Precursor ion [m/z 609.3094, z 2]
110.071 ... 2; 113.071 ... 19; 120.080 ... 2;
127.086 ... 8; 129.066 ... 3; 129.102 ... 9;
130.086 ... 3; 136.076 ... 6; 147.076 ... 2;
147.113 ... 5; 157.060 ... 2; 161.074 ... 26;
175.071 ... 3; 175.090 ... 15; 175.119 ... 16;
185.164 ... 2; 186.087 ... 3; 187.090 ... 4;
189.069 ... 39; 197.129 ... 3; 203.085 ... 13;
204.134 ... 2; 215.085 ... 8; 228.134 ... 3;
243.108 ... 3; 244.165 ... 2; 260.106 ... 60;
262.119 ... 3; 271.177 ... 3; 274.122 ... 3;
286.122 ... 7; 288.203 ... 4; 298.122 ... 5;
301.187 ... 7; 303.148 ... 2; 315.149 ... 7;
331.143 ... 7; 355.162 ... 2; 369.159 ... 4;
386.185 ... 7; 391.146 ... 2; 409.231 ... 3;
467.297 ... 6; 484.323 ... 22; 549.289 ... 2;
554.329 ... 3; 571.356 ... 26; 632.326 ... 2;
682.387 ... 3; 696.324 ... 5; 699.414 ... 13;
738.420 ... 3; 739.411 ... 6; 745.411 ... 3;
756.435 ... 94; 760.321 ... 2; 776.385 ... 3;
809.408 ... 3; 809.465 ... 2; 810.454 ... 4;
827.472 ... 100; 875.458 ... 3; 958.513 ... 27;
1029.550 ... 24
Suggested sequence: GMAMAGQSPVLR
Estimated probability: 99%
PTMs: none | Calculated monoisotopic mass: 1216.6056 Da | Bonds covered: 9 of 11 | Order not fixed by the main ion series: G1-M2, P9-V10
Marked peaks: 827.472 [y8], 756.435 [y7], 260.106 [b3], 189.069 [b2], 958.513 [y9], 161.074 [a2], 571.356 [y5], 1029.550 [y10], 484.323 [y4], 175.119 [y1], 175.090 [int MA-CO], 203.085 [int MA], 699.414 [y6], 331.143 [int AMAG], 467.297 [y4-NH3], 739.411 [y7-NH3], 288.203 [y2], 810.454 [y8-NH3], 129.066 [int AG], 274.122 [int AMA], 197.129 [int PV], 554.329 [y5-NH3], 738.420 [y7-H2O], 682.387 [y6-NH3], 271.177 [y2-NH3], 186.087 [int GQ], 391.146 [b4], 809.465 [y8-H2O]

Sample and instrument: The sample originates from Homo sapiens. Sample conditions: clinical group: histologically normal; time: adult; material: B cells; extract: basic reversed-phase peptide fractionation; method: basic reversed-phase fractionation, LTQ Orbitrap Elite; fraction: 09. Note that fragmentation was by HCD.